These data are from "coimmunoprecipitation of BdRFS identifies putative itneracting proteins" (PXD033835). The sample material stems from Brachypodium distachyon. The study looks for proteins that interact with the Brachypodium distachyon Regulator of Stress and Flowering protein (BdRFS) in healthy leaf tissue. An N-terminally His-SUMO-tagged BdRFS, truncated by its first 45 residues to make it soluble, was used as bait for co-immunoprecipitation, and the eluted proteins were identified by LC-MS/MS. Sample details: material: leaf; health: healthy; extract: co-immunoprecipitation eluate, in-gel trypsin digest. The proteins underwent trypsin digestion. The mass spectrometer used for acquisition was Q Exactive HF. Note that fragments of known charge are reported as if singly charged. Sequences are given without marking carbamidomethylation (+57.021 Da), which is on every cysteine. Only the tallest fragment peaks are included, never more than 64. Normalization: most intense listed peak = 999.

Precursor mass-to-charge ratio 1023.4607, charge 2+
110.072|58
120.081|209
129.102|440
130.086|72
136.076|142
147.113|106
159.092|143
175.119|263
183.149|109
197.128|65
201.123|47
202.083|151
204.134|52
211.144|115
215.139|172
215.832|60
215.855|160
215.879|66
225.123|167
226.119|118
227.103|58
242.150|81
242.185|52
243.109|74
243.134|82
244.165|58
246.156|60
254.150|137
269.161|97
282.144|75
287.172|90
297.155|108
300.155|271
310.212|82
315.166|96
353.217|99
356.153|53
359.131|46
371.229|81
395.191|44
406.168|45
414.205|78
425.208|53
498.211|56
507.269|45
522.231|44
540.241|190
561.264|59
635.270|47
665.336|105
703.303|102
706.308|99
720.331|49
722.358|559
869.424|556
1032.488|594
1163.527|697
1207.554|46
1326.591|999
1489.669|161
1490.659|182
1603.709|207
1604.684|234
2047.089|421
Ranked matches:
* GGSLQNYYMYFGGTNFAR [99%]
Chemical formula: C93H128N24O27S
Precursor neutral mass: 2044.907 Da
Order taken from the database: G1-S3, G13-T14, N15-F16
Interpreted peaks: 175.119 = y1 | 246.156 = y2 | 507.269 = y4 | 665.336 = y6 | 722.358 = y7 | 869.424 = y8 | 1032.488 = y9 | 1163.527 = y10 | 1326.591 = y11 | 1489.669 = y12 | 1603.709 = y13 | 202.083 = b3 | 315.166 = b4 | 720.331 = b7 | 297.155 = b4-H2O | 425.208 = b5-H2O | 540.241 = b6-NH3 | 703.303 = b7-NH3 | 287.172 = a4 | 201.123 = int SL | 242.150 = int LQ | 243.109 = int QN | 120.081 = imm(F) | 136.076 = imm(Y)